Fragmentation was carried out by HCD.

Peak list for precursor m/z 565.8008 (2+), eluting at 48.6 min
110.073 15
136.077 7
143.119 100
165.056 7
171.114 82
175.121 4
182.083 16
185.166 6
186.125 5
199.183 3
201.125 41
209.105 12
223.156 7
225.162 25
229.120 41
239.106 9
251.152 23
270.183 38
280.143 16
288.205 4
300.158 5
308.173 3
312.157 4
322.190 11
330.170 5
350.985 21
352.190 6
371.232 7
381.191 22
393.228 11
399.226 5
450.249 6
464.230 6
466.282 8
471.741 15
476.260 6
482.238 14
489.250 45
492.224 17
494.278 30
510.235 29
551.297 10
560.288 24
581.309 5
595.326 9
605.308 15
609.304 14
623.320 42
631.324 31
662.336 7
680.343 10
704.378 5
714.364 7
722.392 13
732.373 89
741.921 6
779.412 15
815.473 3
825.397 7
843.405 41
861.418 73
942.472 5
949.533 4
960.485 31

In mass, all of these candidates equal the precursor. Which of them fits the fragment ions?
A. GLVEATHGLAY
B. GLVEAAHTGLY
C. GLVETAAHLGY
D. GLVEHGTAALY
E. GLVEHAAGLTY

C fits best.

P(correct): 0.99
Assigned peaks: a_2 143.119, y_7 732.373, b_2 171.114, y_8 861.418, y_4 489.250, y_8-H2O 843.405, int(VE) 229.120, int(VE-CO) 201.125, b_3 270.183, y_6 631.324, y_9 960.485, y_5 560.288, int(HL) 251.152, int(TAAH) 381.191, int(AAH) 280.143, y_1 182.083, b_8 779.412, Imm-H 110.073, y_9-H2O++ 471.741, int(AH) 209.105, int(AAHL) 393.228, int(AHL) 322.190, y_2 239.106, y_7-H2O 714.364, a_4 371.232, Imm-Y 136.077, int(HL-CO) 223.156, y_3 352.190, int(VET) 330.170, b_4 399.226, y_9-H2O 942.472, int(VET-H2O) 312.157, int(HLG) 308.173